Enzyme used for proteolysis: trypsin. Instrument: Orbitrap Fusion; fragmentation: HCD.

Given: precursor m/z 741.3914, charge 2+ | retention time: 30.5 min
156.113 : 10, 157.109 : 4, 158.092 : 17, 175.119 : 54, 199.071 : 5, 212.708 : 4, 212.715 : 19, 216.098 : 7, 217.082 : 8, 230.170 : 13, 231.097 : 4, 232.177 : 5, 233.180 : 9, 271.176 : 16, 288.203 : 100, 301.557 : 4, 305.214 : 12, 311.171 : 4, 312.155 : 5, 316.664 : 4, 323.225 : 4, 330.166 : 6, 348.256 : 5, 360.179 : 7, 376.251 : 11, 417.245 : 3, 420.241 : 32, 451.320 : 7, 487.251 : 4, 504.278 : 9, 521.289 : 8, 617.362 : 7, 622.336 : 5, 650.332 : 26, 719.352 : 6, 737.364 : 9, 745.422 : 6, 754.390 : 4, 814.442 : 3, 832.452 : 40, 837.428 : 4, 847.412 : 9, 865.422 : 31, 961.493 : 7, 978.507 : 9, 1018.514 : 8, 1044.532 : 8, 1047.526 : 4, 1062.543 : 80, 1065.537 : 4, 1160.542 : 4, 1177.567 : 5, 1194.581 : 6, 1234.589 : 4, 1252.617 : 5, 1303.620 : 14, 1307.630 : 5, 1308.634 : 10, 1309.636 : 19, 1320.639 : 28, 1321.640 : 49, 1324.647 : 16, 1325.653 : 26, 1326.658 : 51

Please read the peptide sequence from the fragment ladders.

The precursor at m/z 741.3914, charge 2+, has a neutral mass of 1480.768 Da.

y ladder (C-terminus first), start = water + proton (19.018):
y1 175.119: +156.101 = R
y2 288.203: +113.084 = L/I
y3 417.245: +129.042 = E
y4 504.278: +87.033 = S
y5 617.362: +113.084 = L/I
y6 745.422: +128.060 = Q
y7 832.452: +87.030 = S
y8 961.493: +129.041 = E
y9 1062.543: +101.050 = T
Intact peptide (MH+) less the final y ion: 419.23 = D with the terminal +304.21

Here is the b series, read from the N-terminus and starting from a proton (1.007):
b1 420.241: +419.234 = D with the terminal +304.21
b2 521.289: +101.048 = T
b3 650.332: +129.043 = E
b4 737.364: +87.032 = S
b5 865.422: +128.058 = Q
b6 978.507: +113.085 = L/I
b7 1065.537: +87.030 = S
b8 1194.581: +129.044 = E
Last b ion to MH+ minus water: 269.18 = possibly L/I + R

The peptide assignment is [TMTpro]-DTESQLSELR, for which the calculated mass is 1480.769 Da. The ladders do not distinguish L from I.

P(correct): 0.99
Identified fragments:
- 157.109: y1-H2O
- 158.092: y1-NH3
- 175.119: y1
- 199.071: int. ES-H2O
- 216.098: int. SQ
- 217.082: int. ES
- 231.097: int. TE
- 271.176: y2-NH3
- 288.203: y2
- 305.214: tag ion
- 312.155: int. LSE-H2O
- 330.166: int. LSE
- 417.245: y3
- 420.241: b1
- 487.251: y4-NH3
- 504.278: y4
- 521.289: b2
- 617.362: y5
- 622.336: a3
- 650.332: b3
- 719.352: b4-H2O
- 737.364: b4
- 745.422: y6
- 814.442: y7-H2O
- 832.452: y7
- 837.428: a5
- 847.412: b5-H2O
- 865.422: b5
- 961.493: y8
- 978.507: b6
- 1044.532: y9-H2O
- 1047.526: b7-H2O
- 1062.543: y9
- 1065.537: b7
- 1194.581: b8